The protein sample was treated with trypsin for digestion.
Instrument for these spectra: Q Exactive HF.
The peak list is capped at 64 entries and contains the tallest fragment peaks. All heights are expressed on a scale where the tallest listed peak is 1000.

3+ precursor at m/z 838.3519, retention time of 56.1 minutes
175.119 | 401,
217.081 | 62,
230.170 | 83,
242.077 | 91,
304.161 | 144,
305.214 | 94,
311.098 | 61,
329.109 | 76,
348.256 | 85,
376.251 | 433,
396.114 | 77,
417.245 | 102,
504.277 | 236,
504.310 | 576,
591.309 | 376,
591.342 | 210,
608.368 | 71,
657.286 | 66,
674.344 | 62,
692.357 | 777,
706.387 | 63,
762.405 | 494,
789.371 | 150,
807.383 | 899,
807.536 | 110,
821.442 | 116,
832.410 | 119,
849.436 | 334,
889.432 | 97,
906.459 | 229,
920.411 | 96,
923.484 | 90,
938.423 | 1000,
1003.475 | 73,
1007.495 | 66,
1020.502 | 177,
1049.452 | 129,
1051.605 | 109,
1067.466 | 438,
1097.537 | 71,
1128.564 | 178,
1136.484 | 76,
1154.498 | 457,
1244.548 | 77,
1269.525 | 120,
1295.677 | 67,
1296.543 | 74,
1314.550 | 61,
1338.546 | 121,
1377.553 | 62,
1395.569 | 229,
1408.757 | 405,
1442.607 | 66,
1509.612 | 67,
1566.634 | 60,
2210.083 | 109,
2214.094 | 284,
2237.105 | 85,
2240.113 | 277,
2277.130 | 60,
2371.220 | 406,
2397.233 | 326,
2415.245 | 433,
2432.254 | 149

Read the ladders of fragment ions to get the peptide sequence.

The precursor, m/z 838.3519 with charge state 3+, has neutral mass 2512.034 Da.

y series | from C-terminus | start H2O + H+ (19.018):
y1 175.119: +156.101 = R
y2 304.161: +129.042 = E
y3 417.245: +113.084 = L/I
y4 504.277: +87.032 = S
y5 591.309: +87.032 = S
y6 692.357: +101.048 = T
y7 807.383: +115.026 = D
y8 938.423: +131.040 = M
y9 1067.466: +129.043 = E
y10 1154.498: +87.032 = S
y11 1269.525: +115.027 = D
What remains between the final y ion and the whole peptide (MH+)? 1243.52 = a gap, not read here

b series, read from the N-terminus, beginning at a proton (1.007):
b1 376.251: +375.244 = A with the terminal +304.21
b2 504.310: +128.059 = Q
b3 591.342: +87.032 = S
b5 762.405: +171.063 = a gap consistent with G + N
b6 849.436: +87.031 = S
b7 906.459: +57.023 = G
b8 1020.502: +114.043 = N

From b 1020.502, y 1269.525 and the neutral mass: 224.02 = a gap, not read here

So far the sequence reads [TMTpro]-AQS[gap 171.063]SGN[gap 224.02]DSEMDTSSLER, with masses in place of the unread parts. Leu and Ile weigh the same, so both are written L.

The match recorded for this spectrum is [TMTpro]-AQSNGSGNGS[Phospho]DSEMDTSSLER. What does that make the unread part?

- NG: calculated 171.064, observed 171.063
- GS[Phospho]: calculated 224.020, observed 224.02
The whole peptide comes to 2512.035 Da, against 2512.034 measured.

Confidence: confident
Assigned peaks:
m/z 175.119: y1
m/z 217.081: SE internal
m/z 304.161: y2
m/z 305.214: whole tag
m/z 348.256: a1
m/z 376.251: b1
m/z 417.245: y3
m/z 504.277: y4
m/z 504.310: b2
m/z 591.309: y5
m/z 591.342: b3
m/z 674.344: y6-H2O
m/z 692.357: y6
m/z 762.405: b5
m/z 789.371: y7-H2O
m/z 807.383: y7
m/z 821.442: a6
m/z 832.410: b6-NH3
m/z 849.436: b6
m/z 889.432: b7-NH3
m/z 906.459: b7
m/z 920.411: y8-H2O
m/z 938.423: y8
m/z 1003.475: b8-NH3
m/z 1020.502: b8
m/z 1049.452: y9-H2O
m/z 1067.466: y9
m/z 1136.484: y10-H2O
m/z 1154.498: y10
m/z 1269.525: y11
m/z 1338.546: y12-H3PO4
m/z 1395.569: y13-H3PO4
m/z 1509.612: y14-H3PO4
m/z 1566.634: y15-H3PO4